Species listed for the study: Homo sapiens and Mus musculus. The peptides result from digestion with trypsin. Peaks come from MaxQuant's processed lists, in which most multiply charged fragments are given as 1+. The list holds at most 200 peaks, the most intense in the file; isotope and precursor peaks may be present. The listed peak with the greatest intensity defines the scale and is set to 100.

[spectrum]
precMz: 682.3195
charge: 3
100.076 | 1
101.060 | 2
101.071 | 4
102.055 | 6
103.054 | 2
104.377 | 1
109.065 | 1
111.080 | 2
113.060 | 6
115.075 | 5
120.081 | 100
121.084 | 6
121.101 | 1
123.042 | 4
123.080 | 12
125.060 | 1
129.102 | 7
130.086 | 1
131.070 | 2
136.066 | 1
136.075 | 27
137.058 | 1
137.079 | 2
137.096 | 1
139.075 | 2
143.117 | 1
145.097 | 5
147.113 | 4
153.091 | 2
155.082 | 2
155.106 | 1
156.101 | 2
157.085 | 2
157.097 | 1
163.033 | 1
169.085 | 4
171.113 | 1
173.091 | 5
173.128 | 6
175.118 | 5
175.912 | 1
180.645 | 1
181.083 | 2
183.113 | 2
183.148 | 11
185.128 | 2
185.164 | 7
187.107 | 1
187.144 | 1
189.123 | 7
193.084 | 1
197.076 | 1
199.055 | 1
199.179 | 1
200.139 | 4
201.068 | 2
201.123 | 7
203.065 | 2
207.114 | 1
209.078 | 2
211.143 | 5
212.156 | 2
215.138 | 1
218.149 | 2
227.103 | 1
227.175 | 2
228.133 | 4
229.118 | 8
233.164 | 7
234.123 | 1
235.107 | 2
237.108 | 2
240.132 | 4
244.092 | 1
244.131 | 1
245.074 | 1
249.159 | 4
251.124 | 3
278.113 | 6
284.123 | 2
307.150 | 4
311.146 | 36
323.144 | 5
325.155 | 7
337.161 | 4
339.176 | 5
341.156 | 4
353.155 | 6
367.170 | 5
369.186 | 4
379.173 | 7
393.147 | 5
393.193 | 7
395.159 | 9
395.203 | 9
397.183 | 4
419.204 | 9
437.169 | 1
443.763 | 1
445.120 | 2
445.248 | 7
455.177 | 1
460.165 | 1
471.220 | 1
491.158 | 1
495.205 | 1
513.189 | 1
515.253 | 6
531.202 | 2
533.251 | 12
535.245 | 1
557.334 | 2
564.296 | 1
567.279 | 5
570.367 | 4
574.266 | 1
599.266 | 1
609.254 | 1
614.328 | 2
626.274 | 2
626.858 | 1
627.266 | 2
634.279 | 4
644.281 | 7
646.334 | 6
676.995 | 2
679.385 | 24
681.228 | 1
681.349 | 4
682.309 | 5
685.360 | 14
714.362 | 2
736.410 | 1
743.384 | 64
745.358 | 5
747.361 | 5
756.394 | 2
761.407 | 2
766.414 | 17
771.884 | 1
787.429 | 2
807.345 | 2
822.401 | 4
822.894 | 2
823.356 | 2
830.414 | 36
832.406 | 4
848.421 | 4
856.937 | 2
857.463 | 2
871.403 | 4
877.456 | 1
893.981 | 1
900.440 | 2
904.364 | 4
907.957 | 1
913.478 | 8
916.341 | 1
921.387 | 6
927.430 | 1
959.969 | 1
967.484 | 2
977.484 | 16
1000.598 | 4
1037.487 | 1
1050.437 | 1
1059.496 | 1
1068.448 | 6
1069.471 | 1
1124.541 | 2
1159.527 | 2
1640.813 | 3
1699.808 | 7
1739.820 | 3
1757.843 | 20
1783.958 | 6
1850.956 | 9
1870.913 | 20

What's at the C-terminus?
R, arginine.

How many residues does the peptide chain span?
Number of residues: 17.

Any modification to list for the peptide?
Yes, it is modified: oxidation on M16.

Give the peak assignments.
Imm-E at 102.06 | Imm-F at 120.08 | Imm-F isotope at 121.08 | Imm-Y at 136.08 | Imm-Y isotope at 137.08 | a2 at 145.10 | b2-H2O at 155.08 | b2 at 173.09 | y1 at 175.12 | int. PL-CO at 183.15 | int. LN-CO at 200.14 | int. DI-CO at 201.12 | int. FS-CO at 207.11 | int. PL at 211.14 | int. LN at 228.13 | int. DI at 229.12 | int. FS at 235.11 | int. EN at 244.09 | int. YN at 278.11 | b3-H2O at 284.12 | y3 at 419.20 | int. TEND at 460.17 | b5-H2O at 513.19 | b5 at 531.20 | y4 at 533.25 | b6-H2O at 626.27 | b6-NH3 at 627.27 | b6 at 644.28 | y5 at 646.33 | y6-CH4SO at 679.39 | y6 at 743.38 | y7-CH4SO at 766.41 | b7 at 807.35 | y7 at 830.41 | b8-NH3 at 904.36 | b8 at 921.39 | y8 at 977.48 | b9-H2O at 1050.44 | b9 at 1068.45 | y9 at 1124.54

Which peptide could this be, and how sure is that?
ATENDIYNFFSPLNPM[Oxidation]R (prob. 99%)